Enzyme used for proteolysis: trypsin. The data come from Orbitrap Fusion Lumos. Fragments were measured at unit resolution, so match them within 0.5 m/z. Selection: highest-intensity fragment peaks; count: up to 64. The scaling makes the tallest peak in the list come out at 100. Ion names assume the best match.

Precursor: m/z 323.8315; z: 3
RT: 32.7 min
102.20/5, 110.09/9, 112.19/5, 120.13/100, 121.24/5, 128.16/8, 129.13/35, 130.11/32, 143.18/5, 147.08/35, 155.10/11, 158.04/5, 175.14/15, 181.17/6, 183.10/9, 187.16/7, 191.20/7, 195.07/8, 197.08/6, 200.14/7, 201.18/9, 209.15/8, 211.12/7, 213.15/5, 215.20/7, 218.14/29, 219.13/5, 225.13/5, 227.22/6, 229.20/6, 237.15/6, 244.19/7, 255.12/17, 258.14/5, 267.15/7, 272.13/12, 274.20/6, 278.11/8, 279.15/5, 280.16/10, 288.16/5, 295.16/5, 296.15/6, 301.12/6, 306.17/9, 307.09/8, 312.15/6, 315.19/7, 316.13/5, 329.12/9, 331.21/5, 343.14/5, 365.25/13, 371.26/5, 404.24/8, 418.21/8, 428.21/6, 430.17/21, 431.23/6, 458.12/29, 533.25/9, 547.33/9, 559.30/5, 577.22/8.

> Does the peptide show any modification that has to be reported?
No modifications to list.

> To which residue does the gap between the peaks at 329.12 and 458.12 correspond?
Observed 129.00, residue mass 129.04, matched to glutamate (E).

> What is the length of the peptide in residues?
Its length is 8 residues.

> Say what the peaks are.
147.08 y(1)
218.14 y(2)
365.25 y(3)
183.10 y(3)(2+)
272.13 b(2)
329.12 b(3)
458.12 b(4)
129.13 y(1)-H2O
200.14 y(2)-H2O
255.12 b(2)-NH3
301.12 a(3)
120.13 immonium F

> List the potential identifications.
DRGEFFAK (firm)

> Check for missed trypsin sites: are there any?
Yes: after R2 (1 in all).

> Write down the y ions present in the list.
y1, y2 and y3.

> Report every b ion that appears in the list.
b2, b3 and b4.